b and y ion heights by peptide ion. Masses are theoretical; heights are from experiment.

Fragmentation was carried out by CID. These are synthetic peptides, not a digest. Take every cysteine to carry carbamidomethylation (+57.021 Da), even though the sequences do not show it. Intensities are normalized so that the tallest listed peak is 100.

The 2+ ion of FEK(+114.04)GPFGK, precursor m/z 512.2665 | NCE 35
```text
147.113 = 2 <y1>
204.134 = 21 <y2>
277.118 = 31 <b2>
288.642 = 2 <b4++>
351.203 = 4 <y3>
374.211 = 27 <y6++>
410.703 = 2 <b6++>
438.732 = 12 <y7++>
448.255 = 21 <y4>
505.277 = 68 <y5>
519.256 = 31 <b3>
576.278 = 9 <b4>
673.330 = 3 <b5>
747.415 = 100 <y6>
820.399 = 28 <b6>
876.457 = 9 <y7>
877.420 = 11 <b7>
```

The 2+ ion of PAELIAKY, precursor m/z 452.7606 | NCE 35
```text
169.097 = 45 <b2>
182.081 = 50 <y1>
298.140 = 61 <b3>
310.176 = 39 <y2>
362.224 = 18 <b7++>
381.213 = 58 <y3>
411.224 = 78 <b4>
494.297 = 50 <y4>
524.308 = 61 <b5>
595.345 = 98 <b6>
607.381 = 47 <y5>
723.440 = 58 <b7>
736.424 = 100 <y6>
807.461 = 42 <y7>
```

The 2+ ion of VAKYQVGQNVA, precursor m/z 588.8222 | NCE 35
```text
299.208 = 4 <b3>
303.166 = 2 <y3>
431.225 = 4 <y4>
462.271 = 3 <b4>
488.246 = 12 <y5>
494.764 = 12 <b9++>
503.769 = 4 <y9++>
539.288 = 2 <y10++>
544.298 = 100 <b10++>
689.398 = 29 <b6>
715.373 = 2 <y7>
746.420 = 2 <b7>
874.478 = 8 <b8>
878.437 = 14 <y8>
988.521 = 4 <b9>
1006.532 = 5 <y9>
```

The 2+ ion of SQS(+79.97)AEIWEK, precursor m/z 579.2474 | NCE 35
```text
216.098 = 36 <b2>
276.155 = 23 <y2>
288.163 = 6 <y4++>
352.684 = 3 <y5++>
383.096 = 19 <b3>
388.203 = 8 <y6++>
454.133 = 13 <b4>
462.235 = 100 <y3>
471.702 = 12 <y7++>
535.731 = 54 <y8++>
575.319 = 1 <y4>
583.176 = 1 <b5>
696.260 = 10 <b6>
704.361 = 56 <y5>
775.398 = 49 <y6>
882.339 = 9 <b7>
942.397 = 95 <y7>
1011.382 = 12 <b8>
1070.455 = 2 <y8>
```

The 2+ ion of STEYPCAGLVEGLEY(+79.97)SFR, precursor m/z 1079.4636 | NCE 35
```text
409.219 = 2 <y3>
481.193 = 3 <b4>
646.800 = 1 <y10++>
652.249 = 6 <y4>
675.310 = 2 <y11++>
710.829 = 1 <y12++>
738.276 = 2 <b6>
781.292 = 10 <y5>
790.844 = 2 <y13++>
809.313 = 4 <b7>
839.371 = 100 <y14++>
866.335 = 2 <b8>
894.376 = 5 <y6>
920.902 = 41 <y15++>
951.397 = 30 <y7>
979.419 = 12 <b9>
985.424 = 5 <y16++>
1035.948 = 6 <y17++>
1179.508 = 17 <y9>
1207.530 = 7 <b11>
1264.551 = 2 <b12>
1292.592 = 6 <y10>
1349.614 = 22 <y11>
1377.635 = 5 <b13>
1420.651 = 8 <y12>
1506.678 = 3 <b14>
1580.682 = 2 <y13>
1677.734 = 25 <y14>
1749.708 = 2 <b15>
1983.808 = 2 <b17>
```

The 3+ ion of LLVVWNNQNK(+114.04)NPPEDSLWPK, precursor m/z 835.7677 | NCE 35
```text
244.166 = 3 <y2>
326.244 = 11 <b3>
425.312 = 7 <b4>
430.245 = 4 <y3>
486.245 = 4 <y8++>
534.772 = 100 <y9++>
543.329 = 1 <y4>
591.793 = 10 <y10++>
611.392 = 8 <b5>
630.361 = 4 <y5>
662.362 = 10 <b10++>
712.862 = 10 <y11++>
719.383 = 14 <b11++>
725.434 = 4 <b6>
745.388 = 4 <y6>
767.910 = 4 <b12++>
769.884 = 9 <y12++>
816.436 = 2 <b13++>
874.430 = 2 <y7>
890.934 = 8 <y14++>
938.471 = 1 <b15++>
947.956 = 23 <y15++>
967.536 = 4 <b8>
971.483 = 20 <y8>
981.987 = 1 <b16++>
1038.529 = 3 <b17++>
1040.995 = 63 <y16++>
1068.536 = 69 <y9>
1081.579 = 7 <b9>
1090.530 = 52 <y17++>
1131.569 = 15 <b18++>
1140.064 = 38 <y18++>
1182.579 = 14 <y10>
1196.606 = 1 <y19++>
1323.717 = 4 <b10>
1437.760 = 15 <b11>
```

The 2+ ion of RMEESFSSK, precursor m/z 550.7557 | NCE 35
```text
234.145 = 42 <y2>
288.149 = 10 <b2>
321.177 = 35 <y3>
407.185 = 2 <y7++>
417.191 = 46 <b3>
434.187 = 8 <b7++>
468.245 = 21 <y4>
472.705 = 4 <y8++>
477.703 = 6 <b8++>
546.234 = 10 <b4>
555.277 = 12 <y5>
633.266 = 40 <b5>
684.320 = 23 <y6>
780.334 = 88 <b6>
813.362 = 8 <y7>
867.367 = 100 <b7>
944.403 = 15 <y8>
954.399 = 87 <b8>
```

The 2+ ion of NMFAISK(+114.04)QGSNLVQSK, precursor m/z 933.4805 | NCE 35
```text
362.203 = 23 <y3>
393.159 = 36 <b3>
461.272 = 26 <y4>
464.196 = 34 <b4>
574.356 = 13 <y5>
577.280 = 22 <b5>
601.828 = 4 <y10++>
645.344 = 11 <y11++>
646.806 = 6 <b11++>
664.312 = 6 <b6>
688.399 = 18 <y6>
701.886 = 9 <y12++>
703.348 = 2 <b12++>
737.405 = 19 <y13++>
752.882 = 3 <b13++>
775.431 = 20 <y7>
810.939 = 27 <y14++>
816.912 = 3 <b14++>
832.452 = 78 <y8>
860.428 = 6 <b15++>
876.459 = 66 <y15++>
906.450 = 27 <b7>
960.511 = 39 <y9>
1034.509 = 23 <b8>
1091.530 = 8 <b9>
1178.562 = 7 <b10>
1202.649 = 32 <y10>
1289.681 = 100 <y11>
1292.605 = 7 <b11>
1402.765 = 26 <y12>
1405.689 = 15 <b12>
1473.802 = 14 <y13>
1504.758 = 33 <b13>
1620.870 = 3 <y14>
1632.816 = 15 <b14>
1719.848 = 2 <b15>
```

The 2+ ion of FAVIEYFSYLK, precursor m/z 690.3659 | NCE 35
```text
219.113 = 23 <b2>
260.197 = 3 <y2>
318.181 = 35 <b3>
423.260 = 17 <y3>
431.265 = 14 <b4>
510.292 = 28 <y4>
560.308 = 18 <b5>
581.313 = 18 <y9++>
616.832 = 2 <y10++>
657.361 = 27 <y5>
723.371 = 10 <b6>
820.424 = 62 <y6>
870.440 = 14 <b7>
949.467 = 100 <y7>
957.472 = 8 <b8>
1062.551 = 89 <y8>
1120.535 = 4 <b9>
1161.619 = 41 <y9>
1232.656 = 4 <y10>
1233.619 = 11 <b10>
```

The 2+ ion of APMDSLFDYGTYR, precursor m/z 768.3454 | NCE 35
```text
300.138 = 2 <b3>
338.182 = 4 <y2>
415.165 = 14 <b4>
439.230 = 6 <y3>
496.251 = 22 <y4>
502.197 = 7 <b5>
615.281 = 17 <b6>
659.315 = 73 <y5>
684.300 = 5 <y11++>
732.827 = 61 <y12++>
774.342 = 24 <y6>
877.376 = 33 <b8>
921.410 = 100 <y7>
1034.494 = 32 <y8>
1040.439 = 6 <b9>
1097.461 = 3 <b10>
1121.526 = 35 <y9>
1198.509 = 2 <b11>
1236.553 = 32 <y10>
1361.572 = 2 <b12>
1367.594 = 21 <y11>
```